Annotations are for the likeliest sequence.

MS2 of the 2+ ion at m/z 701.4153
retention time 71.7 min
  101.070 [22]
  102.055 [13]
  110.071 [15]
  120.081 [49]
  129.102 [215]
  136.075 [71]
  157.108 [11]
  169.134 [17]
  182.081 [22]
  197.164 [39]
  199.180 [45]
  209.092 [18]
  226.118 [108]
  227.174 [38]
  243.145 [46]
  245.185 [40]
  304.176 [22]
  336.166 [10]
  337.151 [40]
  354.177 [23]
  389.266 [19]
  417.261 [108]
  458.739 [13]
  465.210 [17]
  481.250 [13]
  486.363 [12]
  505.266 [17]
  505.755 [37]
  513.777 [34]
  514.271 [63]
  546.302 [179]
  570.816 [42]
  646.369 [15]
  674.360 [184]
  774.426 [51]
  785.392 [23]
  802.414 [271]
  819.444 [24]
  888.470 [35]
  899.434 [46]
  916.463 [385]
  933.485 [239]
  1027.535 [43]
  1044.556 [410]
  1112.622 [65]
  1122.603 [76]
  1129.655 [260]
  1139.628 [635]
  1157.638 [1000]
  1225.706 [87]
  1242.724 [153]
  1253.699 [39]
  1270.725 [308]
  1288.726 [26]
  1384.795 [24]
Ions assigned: {"Q immonium": 101.070, "E immonium": 102.055, "F immonium": 120.081, "y2-H2O": 227.174, "internal NK": 243.145, "y2": 245.185, "b2": 304.176, "a3": 389.266, "b3": 417.261, "b7^2+": 458.739, "y4": 486.363, "b8-H2O^2+": 513.777, "b8-NH3^2+": 514.271, "b4": 546.302, "b9-NH3^2+": 570.816, "a5": 646.369, "b5": 674.360, "a6": 774.426, "b6-NH3": 785.392, "b6": 802.414, "a7": 888.470, "b7-NH3": 899.434, "b7": 916.463, "b8-NH3": 1027.535, "b8": 1044.556, "b9-H2O": 1139.628, "b9": 1157.638, "a10": 1242.724, "b10-NH3": 1253.699, "b10": 1270.725}
Possible identities:
#1 RFLEQQNKILL, probability 0.99
Modified residues: none
Formula: C64H108N18O17
Calculated monoisotopic mass: 1400.8140 Da
Taxon: Homo sapiens
Measured neutral mass: 1400.816 Da

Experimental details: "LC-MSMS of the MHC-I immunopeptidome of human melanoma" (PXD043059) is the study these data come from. The material is from Homo sapiens. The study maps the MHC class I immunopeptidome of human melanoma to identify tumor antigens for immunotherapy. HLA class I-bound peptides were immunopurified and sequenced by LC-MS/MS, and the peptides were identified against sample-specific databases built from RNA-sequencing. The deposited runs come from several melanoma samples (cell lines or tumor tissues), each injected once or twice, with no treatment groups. Conditions of this sample: extract: MHC class I immunoprecipitated peptides. The peptides went into the measurement without being digested by a protease. Mass spectrometer: orbitrap.